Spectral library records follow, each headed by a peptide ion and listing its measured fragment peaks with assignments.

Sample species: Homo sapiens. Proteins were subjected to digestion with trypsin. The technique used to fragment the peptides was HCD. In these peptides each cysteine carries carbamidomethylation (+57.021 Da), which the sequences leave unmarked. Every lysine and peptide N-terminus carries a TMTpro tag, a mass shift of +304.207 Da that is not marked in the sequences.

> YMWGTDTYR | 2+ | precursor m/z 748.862
110.071/8,
112.087/7 Imm-R-NH3,
116.070/5,
120.081/7,
136.075/28 Imm-Y,
158.092/15 y1-NH3,
159.091/11 Imm-W,
175.119/63 y1,
206.092/5,
230.171/11,
233.181/5,
237.123/14,
286.163/6,
305.215/13 cleaved tag,
318.127/6 int(MW),
321.155/13 y2-NH3,
338.182/12 y2,
343.676/26,
375.150/6 int(MWG),
393.210/7,
395.203/12,
422.202/6 y3-NH3,
434.259/7,
439.229/100 y3,
440.283/15 a1,
451.322/12,
457.239/7,
460.181/6 int(WGTD),
468.278/33 b1,
537.229/9 y4-NH3,
554.255/6 y4,
555.779/6,
571.321/8 a2,
580.364/8,
599.319/32 b2,
648.363/15,
686.345/18,
711.404/6,
712.326/15 y6,
757.408/8 a3,
785.404/20 b3,
842.419/11 b4,
881.377/9 y7-NH3,
898.404/17 y7,
1029.443/18 y8,
1058.493/17 b6,
1192.504/6,
1264.540/5,
1267.547/9,
1291.548/6,
1292.553/7,
1297.569/6,
1317.562/6,
1318.555/14,
1319.555/15,
1321.564/7,
1322.566/10,
1323.571/12,
1334.578/21,
1335.577/61,
1336.577/79,
1339.586/45,
1340.589/57,
1341.594/65
How sure: 99%

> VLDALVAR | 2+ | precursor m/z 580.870
112.087/4 Imm-R-NH3,
114.066/4,
116.071/4,
120.081/19,
146.092/6,
158.092/8 y1-NH3,
175.119/49 y1,
217.133/5,
229.130/11 y2-NH3,
230.171/8,
239.114/9,
240.098/8,
242.150/10,
245.128/5,
246.156/8 y2,
257.125/7,
266.159/3,
284.197/3 int(ALV),
300.155/8 int(LDA),
305.215/8 cleaved tag,
328.199/6 y3-NH3,
345.224/4 y3,
376.289/7 a1,
399.223/3 int(DALV),
404.284/13 b1,
406.263/5,
413.238/3 int(LDAL),
434.258/59,
458.307/3 y4,
512.311/4,
517.368/4 b2,
529.345/100 y5,
531.310/20,
632.394/32 b3,
644.372/7 y6,
650.384/22,
678.378/98,
703.431/41 b4,
757.455/11 y7,
763.469/11,
788.519/4 a5,
791.462/33,
816.516/31 b5,
856.526/4,
913.542/3,
915.582/7 b6,
919.521/9,
928.558/4,
931.567/9,
982.570/9,
985.578/5,
986.581/8,
987.585/9,
988.589/12,
998.598/19,
999.595/47,
1000.594/54,
1003.605/56,
1004.608/59,
1005.612/73,
1029.598/3,
1030.592/3,
1031.599/4,
1033.602/4
How sure: 99%

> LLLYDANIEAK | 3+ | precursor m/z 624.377
110.071/3,
120.081/3,
136.075/21 Imm-Y,
141.066/3,
155.081/4,
159.091/5,
173.055/3,
186.087/4,
201.087/7,
230.077/6,
230.171/5,
244.092/3,
255.109/4,
256.092/3,
258.108/4,
272.123/3,
279.097/8,
283.103/4,
287.098/4,
301.114/10 int(DAN),
305.215/5 cleaved tag,
310.209/7,
312.130/4,
313.114/5,
327.129/5,
329.145/3,
340.125/6,
354.140/3,
358.135/7,
375.709/3,
383.166/5,
384.150/9,
388.289/3,
401.177/3,
411.161/6,
412.142/2,
418.299/9 b1,
429.172/5,
432.251/3,
451.321/35 y1,
455.188/3,
469.167/4,
483.182/3,
513.192/3,
522.357/26 y2,
531.382/19 b2,
540.203/7,
558.214/5,
564.331/5,
611.241/4,
619.410/100,
633.394/3 y3-H2O,
644.466/28 b3,
651.399/14 y3,
690.446/28,
734.437/3,
750.409/20,
801.479/4,
807.530/6 b4,
819.488/11,
863.492/4,
922.556/10 b5,
993.593/4 b6,
1107.635/5 b7
How sure: 99%

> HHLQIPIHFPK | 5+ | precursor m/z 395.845
110.071/100 Imm-H,
111.068/2,
120.081/15 Imm-F,
138.066/2,
166.061/2,
183.149/4 int(IP-CO),
197.128/1,
211.144/1 int(IP),
212.118/1,
223.155/2 int(HL-CO),
230.172/2,
233.140/2,
234.124/1,
237.153/5,
242.150/2 int(LQ),
251.150/8 int(HL),
257.140/11 int(HF-CO),
261.135/2,
264.833/3,
268.176/2,
274.164/1 b4+++,
274.691/5 y2++,
276.173/12,
279.145/7,
285.134/11 int(HF),
290.171/35 b2++,
295.657/2,
296.851/1,
305.216/6 cleaved tag,
332.716/7,
346.713/16 b3++,
348.202/11 int(PIH),
355.226/6,
379.209/2 int(HLQ),
388.290/3,
398.218/2 int(IHF),
410.742/23 b4++,
414.280/6 a1,
416.755/4 y4++,
426.214/8,
442.275/36 b1,
451.322/15 y1,
453.286/2,
458.774/1 b5-NH3++,
467.282/6 b5++,
493.251/2,
493.296/1,
495.271/3 int(PIHF),
506.290/1,
516.315/2,
521.824/2 y6++,
522.325/3,
548.374/47 y2,
551.339/2 a2,
572.853/3,
577.327/2,
579.333/11 b2,
606.380/2,
607.383/4,
660.363/3,
678.375/3,
692.418/3 b3,
695.443/9 y3,
720.465/2
How sure: 99%